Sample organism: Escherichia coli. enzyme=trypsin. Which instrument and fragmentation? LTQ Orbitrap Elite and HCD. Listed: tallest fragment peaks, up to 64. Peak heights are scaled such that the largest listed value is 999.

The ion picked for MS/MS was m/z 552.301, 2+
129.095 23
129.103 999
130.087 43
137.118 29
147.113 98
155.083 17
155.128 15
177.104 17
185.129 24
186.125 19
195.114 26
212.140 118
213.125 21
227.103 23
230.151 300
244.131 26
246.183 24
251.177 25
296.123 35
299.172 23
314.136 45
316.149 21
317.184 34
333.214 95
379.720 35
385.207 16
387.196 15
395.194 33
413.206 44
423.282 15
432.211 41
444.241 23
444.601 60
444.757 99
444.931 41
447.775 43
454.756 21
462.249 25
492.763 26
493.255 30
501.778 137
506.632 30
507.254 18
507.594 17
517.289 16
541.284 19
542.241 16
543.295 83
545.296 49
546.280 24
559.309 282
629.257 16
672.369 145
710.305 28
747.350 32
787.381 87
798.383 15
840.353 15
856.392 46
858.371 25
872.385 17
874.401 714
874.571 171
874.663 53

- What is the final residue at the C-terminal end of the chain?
  Lysine, i.e. K.

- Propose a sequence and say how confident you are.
  TKSDLPESVK (0.99)

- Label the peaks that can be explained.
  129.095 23 ?
129.103 999 y1-H2O
130.087 43 y1-NH3
137.118 29 ?
147.113 98 y1
155.083 17 ?
155.128 15 ?
177.104 17 ?
185.129 24 ?
186.125 19 ?
195.114 26 ?
212.140 118 b2-H2O
213.125 21 b2-NH3
227.103 23 ?
230.151 300 b2
244.131 26 ?
246.183 24 y2
251.177 25 ?
296.123 35 internal-PES-H2O
299.172 23 b3-H2O
314.136 45 internal-PES
316.149 21 internal-SDL
317.184 34 b3
333.214 95 y3
379.720 35 ?
385.207 16 y7-H2O++
387.196 15 ?
395.194 33 ?
413.206 44 internal-SDLP
423.282 15 ?
432.211 41 b4
444.241 23 y4-H2O
444.601 60 ?
444.757 99 ?
444.931 41 ?
447.775 43 ?
454.756 21 ?
462.249 25 ?
492.763 26 ?
493.255 30 ?
501.778 137 y9++
506.632 30 ?
507.254 18 ?
507.594 17 ?
517.289 16 ?
541.284 19 ?
542.241 16 ?
543.295 83 prec-H2O++
545.296 49 b5
546.280 24 ?
559.309 282 y5
629.257 16 ?
672.369 145 ?
710.305 28 ?
747.350 32 ?
787.381 87 ?
798.383 15 ?
840.353 15 ?
856.392 46 ?
858.371 25 ?
872.385 17 ?
874.401 714 ?
874.571 171 ?
874.663 53 ?